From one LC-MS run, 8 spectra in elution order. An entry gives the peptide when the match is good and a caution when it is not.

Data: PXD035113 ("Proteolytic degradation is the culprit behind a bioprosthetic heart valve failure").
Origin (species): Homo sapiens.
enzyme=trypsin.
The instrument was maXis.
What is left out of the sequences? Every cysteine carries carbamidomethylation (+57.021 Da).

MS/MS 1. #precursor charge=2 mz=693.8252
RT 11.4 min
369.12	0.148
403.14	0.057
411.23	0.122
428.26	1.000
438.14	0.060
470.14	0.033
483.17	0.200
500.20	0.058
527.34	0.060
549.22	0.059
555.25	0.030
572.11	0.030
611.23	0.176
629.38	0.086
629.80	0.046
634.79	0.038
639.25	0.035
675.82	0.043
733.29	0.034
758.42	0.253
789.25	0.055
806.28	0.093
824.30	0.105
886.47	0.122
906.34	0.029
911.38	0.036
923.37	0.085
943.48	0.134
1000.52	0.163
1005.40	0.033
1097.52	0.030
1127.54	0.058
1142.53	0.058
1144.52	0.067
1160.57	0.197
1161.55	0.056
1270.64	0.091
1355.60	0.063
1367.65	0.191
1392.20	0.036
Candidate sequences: unassigned
Observed mass: 1385.636 Da

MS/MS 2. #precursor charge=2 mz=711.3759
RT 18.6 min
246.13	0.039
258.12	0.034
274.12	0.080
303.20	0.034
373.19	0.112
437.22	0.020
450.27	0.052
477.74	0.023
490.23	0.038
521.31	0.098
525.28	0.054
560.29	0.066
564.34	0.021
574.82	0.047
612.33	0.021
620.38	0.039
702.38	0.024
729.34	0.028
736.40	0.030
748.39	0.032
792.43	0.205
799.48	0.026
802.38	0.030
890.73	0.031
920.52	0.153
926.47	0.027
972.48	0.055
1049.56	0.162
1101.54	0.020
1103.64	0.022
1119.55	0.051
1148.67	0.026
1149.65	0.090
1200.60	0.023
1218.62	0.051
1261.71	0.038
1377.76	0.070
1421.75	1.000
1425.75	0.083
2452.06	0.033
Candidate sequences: unknown
Observed mass: 1420.737 Da

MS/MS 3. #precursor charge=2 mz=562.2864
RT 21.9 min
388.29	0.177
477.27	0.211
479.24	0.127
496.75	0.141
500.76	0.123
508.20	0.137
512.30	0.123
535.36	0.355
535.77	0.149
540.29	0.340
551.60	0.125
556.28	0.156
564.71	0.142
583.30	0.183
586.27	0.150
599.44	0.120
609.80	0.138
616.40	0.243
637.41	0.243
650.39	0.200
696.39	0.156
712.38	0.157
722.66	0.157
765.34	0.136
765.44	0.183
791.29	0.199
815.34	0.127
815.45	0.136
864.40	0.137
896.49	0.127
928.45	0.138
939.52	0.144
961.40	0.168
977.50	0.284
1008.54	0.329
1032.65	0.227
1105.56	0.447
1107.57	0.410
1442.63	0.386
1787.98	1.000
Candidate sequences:
1. DNEETFLKK	0.60
Observed mass: 1122.558 Da
Peak assignments: 388.29 -> y3; 535.36 -> y4; 765.44 -> y6; 1008.54 -> y8

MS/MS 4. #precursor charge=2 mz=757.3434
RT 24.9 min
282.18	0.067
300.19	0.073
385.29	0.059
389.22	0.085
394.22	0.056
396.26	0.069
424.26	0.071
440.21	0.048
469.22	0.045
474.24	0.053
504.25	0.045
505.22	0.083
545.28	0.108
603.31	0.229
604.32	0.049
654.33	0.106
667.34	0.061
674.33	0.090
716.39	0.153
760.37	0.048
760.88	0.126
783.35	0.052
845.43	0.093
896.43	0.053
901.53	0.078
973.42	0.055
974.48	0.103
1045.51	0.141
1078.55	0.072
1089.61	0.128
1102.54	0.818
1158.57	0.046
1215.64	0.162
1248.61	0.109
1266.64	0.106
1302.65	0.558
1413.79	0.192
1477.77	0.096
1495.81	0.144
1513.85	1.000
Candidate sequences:
1. CSTSS(-h2o)LLEACTFR	0.25
2. CST(-h2o)SSLLEACTFR	0.05
Too few site-determining ions to place the modification firmly.
Observed mass: 1512.672 Da
Peak assignments (top candidate): 440.21 -> y7-17^2; 783.35 -> y6; 896.43 -> y7; 1078.55 -> y9; 1248.61 -> y11-18; 1266.64 -> y11

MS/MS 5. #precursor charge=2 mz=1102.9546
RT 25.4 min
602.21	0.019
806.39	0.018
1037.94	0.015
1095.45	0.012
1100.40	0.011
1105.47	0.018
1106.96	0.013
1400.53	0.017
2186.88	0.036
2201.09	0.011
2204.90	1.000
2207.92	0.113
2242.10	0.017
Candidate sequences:
1. MHSMN(deam)GFMYGNQPGLTMCK	0.55
Observed mass: 2203.895 Da
Peak assignments: 602.21 -> b5; 806.39 -> y7; 1100.40 -> b9; 2204.90 -> prec

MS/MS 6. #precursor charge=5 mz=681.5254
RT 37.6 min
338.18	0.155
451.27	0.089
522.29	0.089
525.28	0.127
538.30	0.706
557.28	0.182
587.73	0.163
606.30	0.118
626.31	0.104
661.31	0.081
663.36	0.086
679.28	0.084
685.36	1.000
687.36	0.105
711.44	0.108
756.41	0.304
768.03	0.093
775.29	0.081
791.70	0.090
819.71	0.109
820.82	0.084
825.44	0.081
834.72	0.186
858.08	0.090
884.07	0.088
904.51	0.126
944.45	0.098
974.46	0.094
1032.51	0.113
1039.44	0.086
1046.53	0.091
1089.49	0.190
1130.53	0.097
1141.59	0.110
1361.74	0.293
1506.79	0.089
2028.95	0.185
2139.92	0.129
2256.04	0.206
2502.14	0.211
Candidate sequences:
1. TDTSHHDQDHPTFNKITPN(deam)LAEFAFSLYR	0.40
2. TDTSHHDQDHPTFN(deam)KITPNLAEFAFSLYR	0.40
3. TDTSHHDQDHPTFNKITPNLAEFAFSLYR as its M+1 isotope	0.05
Observed mass: 3402.591 Da
Peak assignments (top candidate): 338.18 -> y2; 451.27 -> y3; 538.30 -> y4; 587.73 -> b10^2; 679.28 -> b6; 685.36 -> y5; 756.41 -> y6; 1032.51 -> y8

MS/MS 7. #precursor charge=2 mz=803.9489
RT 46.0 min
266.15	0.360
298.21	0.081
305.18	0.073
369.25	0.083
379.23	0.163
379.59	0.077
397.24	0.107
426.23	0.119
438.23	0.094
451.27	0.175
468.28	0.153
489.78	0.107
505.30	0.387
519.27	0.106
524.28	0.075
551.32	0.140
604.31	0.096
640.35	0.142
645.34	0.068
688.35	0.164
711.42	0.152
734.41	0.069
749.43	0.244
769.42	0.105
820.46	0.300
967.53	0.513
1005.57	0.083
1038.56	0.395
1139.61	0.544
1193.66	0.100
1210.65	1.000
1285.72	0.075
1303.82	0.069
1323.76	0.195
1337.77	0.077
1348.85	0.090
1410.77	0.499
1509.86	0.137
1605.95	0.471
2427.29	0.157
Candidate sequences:
1. PVSIATAFAMLSLGTK	0.99
Precursor error: +2.0 ppm
Observed mass: 1605.883 Da
Peak assignments: 266.15 -> b3-18; 305.18 -> y3; 369.25 -> a4; 379.23 -> b4-18; 397.24 -> b4; 468.28 -> b5; 505.30 -> y5; 551.32 -> b6-18; 640.35 -> b7; 749.43 -> y7; 769.42 -> b8-18; 820.46 -> y8; 967.53 -> y9; 1038.56 -> y10; 1139.61 -> y11; 1210.65 -> y12; 1323.76 -> y13; 1410.77 -> y14

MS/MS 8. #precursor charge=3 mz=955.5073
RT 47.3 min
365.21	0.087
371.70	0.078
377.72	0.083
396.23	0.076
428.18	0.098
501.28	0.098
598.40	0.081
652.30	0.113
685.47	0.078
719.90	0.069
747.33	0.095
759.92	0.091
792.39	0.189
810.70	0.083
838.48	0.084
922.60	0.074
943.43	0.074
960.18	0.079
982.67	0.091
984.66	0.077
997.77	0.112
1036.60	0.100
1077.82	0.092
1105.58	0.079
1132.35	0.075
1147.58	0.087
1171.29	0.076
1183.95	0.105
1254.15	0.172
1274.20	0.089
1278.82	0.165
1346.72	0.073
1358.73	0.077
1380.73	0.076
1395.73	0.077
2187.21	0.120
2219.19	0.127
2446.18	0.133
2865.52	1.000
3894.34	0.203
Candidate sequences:
1. WEDPGKQLYN(deam)VEATSYALLALLQLK	0.40
2. WEDPGKQ(deam)LYNVEATSYALLALLQLK	0.10
Too few site-determining ions to place the modification firmly.
Observed mass: 2863.500 Da
Peak assignments (top candidate): 685.47 -> y6; 982.67 -> y9